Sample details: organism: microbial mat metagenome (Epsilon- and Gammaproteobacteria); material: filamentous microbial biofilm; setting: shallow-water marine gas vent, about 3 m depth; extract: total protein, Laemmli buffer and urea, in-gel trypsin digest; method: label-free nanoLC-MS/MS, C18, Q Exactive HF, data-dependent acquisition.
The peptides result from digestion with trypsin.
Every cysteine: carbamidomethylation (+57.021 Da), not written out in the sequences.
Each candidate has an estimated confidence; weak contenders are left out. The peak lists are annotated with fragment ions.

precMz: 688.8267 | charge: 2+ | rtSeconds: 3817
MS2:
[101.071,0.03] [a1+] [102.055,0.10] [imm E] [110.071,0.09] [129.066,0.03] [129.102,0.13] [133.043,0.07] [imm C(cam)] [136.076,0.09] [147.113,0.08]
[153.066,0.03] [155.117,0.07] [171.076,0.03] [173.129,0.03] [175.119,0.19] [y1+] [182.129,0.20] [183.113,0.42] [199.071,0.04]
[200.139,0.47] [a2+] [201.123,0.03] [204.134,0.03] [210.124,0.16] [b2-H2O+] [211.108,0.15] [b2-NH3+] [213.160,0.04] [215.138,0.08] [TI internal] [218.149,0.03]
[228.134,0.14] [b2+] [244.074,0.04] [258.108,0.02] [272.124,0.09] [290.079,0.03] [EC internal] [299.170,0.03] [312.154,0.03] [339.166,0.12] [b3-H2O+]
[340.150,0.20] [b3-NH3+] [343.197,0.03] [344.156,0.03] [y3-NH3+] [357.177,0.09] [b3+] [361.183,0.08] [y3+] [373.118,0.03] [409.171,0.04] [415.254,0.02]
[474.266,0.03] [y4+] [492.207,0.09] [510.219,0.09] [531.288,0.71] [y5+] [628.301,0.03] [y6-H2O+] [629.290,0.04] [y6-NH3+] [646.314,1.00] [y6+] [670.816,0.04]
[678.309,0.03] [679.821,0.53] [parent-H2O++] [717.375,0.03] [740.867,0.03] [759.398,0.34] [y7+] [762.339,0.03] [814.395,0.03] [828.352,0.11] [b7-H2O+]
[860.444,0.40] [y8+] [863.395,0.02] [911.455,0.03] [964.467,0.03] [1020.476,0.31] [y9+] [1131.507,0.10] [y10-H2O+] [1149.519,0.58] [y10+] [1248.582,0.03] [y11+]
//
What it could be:
  QVECTIN[Deamidated]GLGER - confident
PTMs: deamidation on N7; Formula: C55H93N17O22S; Bond coverage: 10 of 11; Precursor neutral mass: 1375.639 Da